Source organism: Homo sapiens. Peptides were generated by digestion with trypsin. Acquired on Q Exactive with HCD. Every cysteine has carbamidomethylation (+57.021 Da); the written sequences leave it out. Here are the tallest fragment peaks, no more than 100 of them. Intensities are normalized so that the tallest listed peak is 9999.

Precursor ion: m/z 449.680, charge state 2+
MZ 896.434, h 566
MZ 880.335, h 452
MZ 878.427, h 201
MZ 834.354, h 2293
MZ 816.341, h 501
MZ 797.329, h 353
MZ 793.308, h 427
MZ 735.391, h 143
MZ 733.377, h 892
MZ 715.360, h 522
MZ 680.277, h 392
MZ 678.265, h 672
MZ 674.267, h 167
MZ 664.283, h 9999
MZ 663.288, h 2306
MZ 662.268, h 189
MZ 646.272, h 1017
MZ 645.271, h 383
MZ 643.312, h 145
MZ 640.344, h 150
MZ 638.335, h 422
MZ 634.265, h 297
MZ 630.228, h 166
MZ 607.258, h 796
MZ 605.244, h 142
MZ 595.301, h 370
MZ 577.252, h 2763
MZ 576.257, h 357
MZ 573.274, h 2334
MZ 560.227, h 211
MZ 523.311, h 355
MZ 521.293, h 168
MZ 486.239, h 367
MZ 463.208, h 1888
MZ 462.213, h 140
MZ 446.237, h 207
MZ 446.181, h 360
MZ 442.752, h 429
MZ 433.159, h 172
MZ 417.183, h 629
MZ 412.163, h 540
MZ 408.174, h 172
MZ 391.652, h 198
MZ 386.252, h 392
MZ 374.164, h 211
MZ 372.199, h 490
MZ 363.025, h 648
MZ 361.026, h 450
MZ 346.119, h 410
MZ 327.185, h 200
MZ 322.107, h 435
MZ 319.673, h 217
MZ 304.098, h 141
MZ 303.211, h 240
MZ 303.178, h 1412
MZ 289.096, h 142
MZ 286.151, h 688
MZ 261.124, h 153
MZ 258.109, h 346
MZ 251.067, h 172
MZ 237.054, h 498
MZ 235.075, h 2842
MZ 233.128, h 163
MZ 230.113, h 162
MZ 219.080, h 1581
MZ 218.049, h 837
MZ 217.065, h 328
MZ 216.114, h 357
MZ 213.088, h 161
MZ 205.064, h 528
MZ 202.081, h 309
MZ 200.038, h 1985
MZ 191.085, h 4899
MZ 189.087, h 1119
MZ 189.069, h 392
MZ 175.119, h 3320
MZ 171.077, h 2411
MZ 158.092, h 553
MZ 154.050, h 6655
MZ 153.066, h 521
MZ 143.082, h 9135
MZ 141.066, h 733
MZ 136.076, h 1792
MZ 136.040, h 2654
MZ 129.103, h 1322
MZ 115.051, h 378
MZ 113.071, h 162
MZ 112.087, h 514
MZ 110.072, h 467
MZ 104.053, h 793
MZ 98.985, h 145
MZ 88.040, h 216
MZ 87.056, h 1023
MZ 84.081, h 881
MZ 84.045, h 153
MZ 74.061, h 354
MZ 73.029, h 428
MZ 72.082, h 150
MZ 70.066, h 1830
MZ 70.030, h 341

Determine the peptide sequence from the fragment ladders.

Precursor: m/z 449.680; charge: 2+; neutral mass: 897.345 Da.

Take water plus a proton (19.018) as the start and read the y series from the C-terminus:
y1 175.119: +156.101 = R
y2 303.178: +128.059 = Q
y3 463.208: +160.030 = C(+57.02)
y4 577.252: +114.044 = N
y5 664.283: +87.031 = S
MH+ exceeds the last y ion by 234.07, corresponding to a gap that fits M(+15.99) + S (order open)

Starting from a proton (1.007), the b series reads from the N-terminus:
b2 235.075: +234.068 = a gap that fits M(+15.99) + S (order open)
b3 322.107: +87.032 = S

From these steps alone: (234.068 Da)SNCQR.

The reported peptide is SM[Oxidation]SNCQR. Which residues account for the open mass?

SM[Oxidation] weighs 234.067, for the gap of 234.068.
The whole peptide comes to 897.343 Da, against 897.345 measured.

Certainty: very high, 99%
Fragment matches:
84.045 Imm-Q-NH3
87.056 Imm-N
104.053 Imm-M
112.087 Imm-R-NH3
158.092 y1-NH3+
171.077 b2-CH4SO+
175.119 y1+
217.065 b2-H2O+
235.075 b2+
258.109 b3-CH4SO+
286.151 y2-NH3+
303.178 y2+
304.098 b3-H2O+
322.107 b3+
446.181 y3-NH3+
463.208 y3+
560.227 y4-NH3+
577.252 y4+
646.272 y5-H2O+
664.283 y5+
793.308 y6-H2O+